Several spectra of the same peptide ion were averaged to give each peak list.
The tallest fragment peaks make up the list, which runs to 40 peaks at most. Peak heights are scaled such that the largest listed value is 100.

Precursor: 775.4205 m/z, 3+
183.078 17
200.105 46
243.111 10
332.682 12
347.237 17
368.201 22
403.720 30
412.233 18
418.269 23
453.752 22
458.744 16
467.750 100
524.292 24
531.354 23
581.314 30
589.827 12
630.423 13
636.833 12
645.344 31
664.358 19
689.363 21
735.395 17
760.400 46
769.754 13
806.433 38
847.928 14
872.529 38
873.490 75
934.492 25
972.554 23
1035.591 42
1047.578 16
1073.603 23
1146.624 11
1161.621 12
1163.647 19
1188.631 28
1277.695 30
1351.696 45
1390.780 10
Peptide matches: {"EALRGHAAQLNQYNQVLASLK": "confident"}
PTMs: none
Elemental formula: C101H166N32O31
Calculated monoisotopic mass: 2323.2397 Da
Bonds covered: 11 of 20
Identified fragments: b2-H2O (183.08); int(AQ) (200.11); int(NQ) (243.11); b6++ (332.68); b7++ (368.20); b8++ (403.72); y4 (418.27); b9-H2O++ (458.74); b9++ (467.75); b10++ (524.29); y5 (531.35); b11++ (581.31); y6 (630.42); b12-NH3++ (636.83); b12++ (645.34); b6 (664.36); b7 (735.40); prec-NH3+++ (769.75); b8 (806.43); b15++ (847.93); y8 (872.53); b9 (934.49); y9 (1035.59); b10 (1047.58); y10-NH3 (1146.62); b11 (1161.62); y10 (1163.65); y11 (1277.70); y12 (1390.78)

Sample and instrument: The sample is from Escherichia coli. Fragmentation = HCD.